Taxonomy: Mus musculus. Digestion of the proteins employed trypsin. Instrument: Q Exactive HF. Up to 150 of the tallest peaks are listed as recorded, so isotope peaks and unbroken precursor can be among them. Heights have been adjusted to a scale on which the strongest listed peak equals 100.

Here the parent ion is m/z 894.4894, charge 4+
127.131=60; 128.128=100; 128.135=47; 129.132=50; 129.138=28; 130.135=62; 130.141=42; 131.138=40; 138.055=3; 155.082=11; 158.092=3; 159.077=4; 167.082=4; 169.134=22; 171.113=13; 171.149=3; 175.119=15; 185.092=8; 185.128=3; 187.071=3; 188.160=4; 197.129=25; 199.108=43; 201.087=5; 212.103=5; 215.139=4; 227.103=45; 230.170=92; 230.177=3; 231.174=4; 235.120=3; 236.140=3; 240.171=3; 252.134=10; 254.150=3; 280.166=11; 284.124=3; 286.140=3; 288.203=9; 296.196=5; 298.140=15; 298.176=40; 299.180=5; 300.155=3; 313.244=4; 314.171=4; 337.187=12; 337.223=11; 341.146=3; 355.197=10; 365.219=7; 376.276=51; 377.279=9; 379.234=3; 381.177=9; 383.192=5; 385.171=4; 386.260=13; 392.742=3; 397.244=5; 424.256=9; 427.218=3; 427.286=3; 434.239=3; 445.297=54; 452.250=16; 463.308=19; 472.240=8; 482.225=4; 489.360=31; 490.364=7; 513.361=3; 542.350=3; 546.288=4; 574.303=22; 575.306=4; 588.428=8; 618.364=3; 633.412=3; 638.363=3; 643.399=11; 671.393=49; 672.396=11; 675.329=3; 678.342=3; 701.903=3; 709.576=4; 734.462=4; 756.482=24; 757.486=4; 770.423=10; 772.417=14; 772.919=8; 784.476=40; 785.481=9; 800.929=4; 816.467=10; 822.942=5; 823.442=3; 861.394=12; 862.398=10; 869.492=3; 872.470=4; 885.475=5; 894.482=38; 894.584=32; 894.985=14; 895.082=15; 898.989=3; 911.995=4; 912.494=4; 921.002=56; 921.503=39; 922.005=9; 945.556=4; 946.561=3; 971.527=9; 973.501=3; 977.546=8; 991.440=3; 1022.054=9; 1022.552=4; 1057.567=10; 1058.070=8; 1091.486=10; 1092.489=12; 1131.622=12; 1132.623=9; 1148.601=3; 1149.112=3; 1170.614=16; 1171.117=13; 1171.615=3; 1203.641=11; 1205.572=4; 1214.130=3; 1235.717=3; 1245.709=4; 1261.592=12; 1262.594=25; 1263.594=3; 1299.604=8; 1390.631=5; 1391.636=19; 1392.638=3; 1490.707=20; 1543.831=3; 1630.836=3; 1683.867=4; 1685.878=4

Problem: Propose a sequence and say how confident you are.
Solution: SK(+229.16)PELPPGLSPEATTPVTPSRPEGGETGLSK(+229.16) (99%)

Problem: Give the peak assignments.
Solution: 127.131 -> reporter; 128.128 -> reporter; 128.135 -> reporter; 129.132 -> reporter; 129.138 -> reporter; 130.135 -> reporter; 130.141 -> reporter; 131.138 -> reporter; 230.170 -> cleaved tag; 231.174 -> cleaved tag isotope; 252.134 -> internal PPG; 280.166 -> internal LSP-H2O; 284.124 -> internal PEG; 286.140 -> internal TPS; 298.140 -> internal PEA; 298.176 -> internal LSP; 299.180 -> internal LSP isotope; 300.155 -> internal TTP; 341.146 -> internal PEGG; 355.197 -> internal PGLS; 365.219 -> internal LPPG; 376.276 -> y1; 377.279 -> y1 isotope; 385.171 -> internal SPEA; 392.742 -> b5 2+; 427.218 -> internal LSPE; 427.286 -> b2-H2O; 445.297 -> b2; 452.250 -> y7-NH3 2+; 463.308 -> y2; 542.350 -> b3; 618.364 -> b10 2+; 633.412 -> y4; 638.363 -> internal PVTPSR; 643.399 -> a4; 671.393 -> b4; 672.396 -> b4 isotope; 734.462 -> y5; 756.482 -> a5; 757.486 -> a5 isotope; 772.417 -> y13 2+; 772.919 -> y13 2+ isotope; 784.476 -> b5; 785.481 -> b5 isotope; 822.942 -> y14 2+; 823.442 -> y14 2+ isotope; 872.470 -> y15 2+; 911.995 -> y16-H2O 2+; 912.494 -> y16-H2O 2+ isotope; 921.002 -> y16 2+; 921.503 -> y16 2+ isotope; 922.005 -> y16 2+ 2nd isotope; 971.527 -> y17 2+; 977.546 -> y8; 1022.054 -> y18 2+; 1022.552 -> y18 2+ isotope; 1057.567 -> y19 2+; 1058.070 -> y19 2+ isotope; 1170.614 -> y21 2+; 1171.117 -> y21 2+ isotope; 1171.615 -> y21 2+ 2nd isotope; 1203.641 -> y10; 1214.130 -> y22 2+; 1235.717 -> b10; 1543.831 -> y13